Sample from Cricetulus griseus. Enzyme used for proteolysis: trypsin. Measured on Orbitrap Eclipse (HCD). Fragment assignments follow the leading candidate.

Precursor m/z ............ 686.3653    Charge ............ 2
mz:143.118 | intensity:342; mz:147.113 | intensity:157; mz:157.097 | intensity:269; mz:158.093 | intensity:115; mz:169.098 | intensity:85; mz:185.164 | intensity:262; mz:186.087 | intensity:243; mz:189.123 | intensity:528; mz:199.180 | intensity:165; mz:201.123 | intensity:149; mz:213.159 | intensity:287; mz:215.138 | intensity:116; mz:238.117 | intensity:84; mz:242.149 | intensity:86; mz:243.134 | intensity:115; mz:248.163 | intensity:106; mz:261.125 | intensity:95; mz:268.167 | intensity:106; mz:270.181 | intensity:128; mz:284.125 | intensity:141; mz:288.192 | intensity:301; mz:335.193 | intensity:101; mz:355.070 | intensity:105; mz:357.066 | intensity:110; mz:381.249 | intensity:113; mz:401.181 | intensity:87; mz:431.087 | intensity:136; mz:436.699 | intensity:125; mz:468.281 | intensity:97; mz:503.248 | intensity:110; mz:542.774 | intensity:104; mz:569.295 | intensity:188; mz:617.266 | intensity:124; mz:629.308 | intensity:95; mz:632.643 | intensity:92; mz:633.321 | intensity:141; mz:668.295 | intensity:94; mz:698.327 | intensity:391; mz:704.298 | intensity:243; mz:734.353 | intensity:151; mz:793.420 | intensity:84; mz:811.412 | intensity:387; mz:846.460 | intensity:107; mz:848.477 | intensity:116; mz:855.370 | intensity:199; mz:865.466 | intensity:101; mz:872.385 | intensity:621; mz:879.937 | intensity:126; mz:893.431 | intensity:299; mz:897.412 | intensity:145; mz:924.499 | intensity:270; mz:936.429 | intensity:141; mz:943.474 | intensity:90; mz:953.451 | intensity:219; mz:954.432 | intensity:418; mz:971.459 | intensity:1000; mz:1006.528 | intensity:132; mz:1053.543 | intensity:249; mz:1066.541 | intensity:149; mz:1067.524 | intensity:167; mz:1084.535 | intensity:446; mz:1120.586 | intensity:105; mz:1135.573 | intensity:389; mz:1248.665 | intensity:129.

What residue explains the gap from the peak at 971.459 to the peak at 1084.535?
The residue matching the gap of 113.076 is leucine or isoleucine (L/I), residue mass 113.084.

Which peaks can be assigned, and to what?
189.12 [y2], 288.19 [y3], 186.09 [b2], 617.27 [b6], 704.30 [b7], 872.39 [b9], 971.46 [b10], 1084.54 [b11], 270.18 [y3-H2O], 855.37 [b9-NH3], 953.45 [b10-H2O], 954.43 [b10-NH3], 1066.54 [b11-H2O], 1067.52 [b11-NH3], 158.09 [a2], 381.25 [int(PAVI)]

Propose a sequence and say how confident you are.
NAGTC(+57.02)LSPAVIVGL (prob. 0.99)